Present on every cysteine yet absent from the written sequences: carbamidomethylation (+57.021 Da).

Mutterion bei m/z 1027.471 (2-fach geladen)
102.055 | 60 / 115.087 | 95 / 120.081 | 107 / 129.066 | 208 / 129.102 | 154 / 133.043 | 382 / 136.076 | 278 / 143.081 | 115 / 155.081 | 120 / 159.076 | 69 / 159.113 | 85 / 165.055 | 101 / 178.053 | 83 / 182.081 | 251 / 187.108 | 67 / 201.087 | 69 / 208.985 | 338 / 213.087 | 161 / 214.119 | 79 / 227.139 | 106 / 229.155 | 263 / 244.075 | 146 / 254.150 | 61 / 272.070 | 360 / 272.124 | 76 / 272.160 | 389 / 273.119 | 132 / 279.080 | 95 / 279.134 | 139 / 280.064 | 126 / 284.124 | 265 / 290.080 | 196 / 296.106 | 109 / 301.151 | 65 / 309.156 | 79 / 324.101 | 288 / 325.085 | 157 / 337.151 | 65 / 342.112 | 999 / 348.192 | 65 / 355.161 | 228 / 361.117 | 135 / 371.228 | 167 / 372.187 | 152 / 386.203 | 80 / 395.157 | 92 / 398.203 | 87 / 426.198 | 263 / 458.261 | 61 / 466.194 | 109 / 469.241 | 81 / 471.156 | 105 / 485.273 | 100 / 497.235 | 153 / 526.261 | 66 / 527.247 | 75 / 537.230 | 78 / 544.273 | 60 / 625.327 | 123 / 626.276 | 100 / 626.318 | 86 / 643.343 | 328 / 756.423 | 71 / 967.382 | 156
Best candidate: SAIVSNAITTEPDAAAAECY [0.99]
Bonds covered: 10 of 19
Residues the ladder does not order: S1-A2, N6-A7, T9-E11, P12-A17
Identified fragments:
- y2, 342.112
- b3, 272.160
- imm C(cam), 133.043
- b7, 643.343
- y2-H2O, 324.101
- imm Y, 136.076
- int(PDA), 284.124
- int(PDAAA), 426.198
- y1, 182.081
- int(PDAA), 355.161
- b4, 371.228
- y9, 967.382
- int(PDAAAA), 497.235
- int(VSNA), 372.187
- int(AEC), 361.117
- int(SNA), 273.119
- b7-H2O, 625.327
- y3, 471.156
- b7-NH3, 626.318
- int(SNAI), 386.203
- int(AAA), 214.119
- int(AAE), 272.124
- b8, 756.423
- b2, 159.076
- int(VSN), 301.151
- b3-H2O, 254.150
- b5, 458.261
- imm E, 102.055

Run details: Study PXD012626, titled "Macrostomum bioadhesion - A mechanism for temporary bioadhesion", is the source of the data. The sample was obtained from Macrostomum lignano. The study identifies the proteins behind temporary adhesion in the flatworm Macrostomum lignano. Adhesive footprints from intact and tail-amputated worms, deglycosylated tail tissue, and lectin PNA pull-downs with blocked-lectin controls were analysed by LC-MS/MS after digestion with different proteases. Sample details: strain: DV1; material: adhesive footprints. The digesting enzyme was chymotrypsin. Mass spectrometer Q Exactive, fragmentation HCD.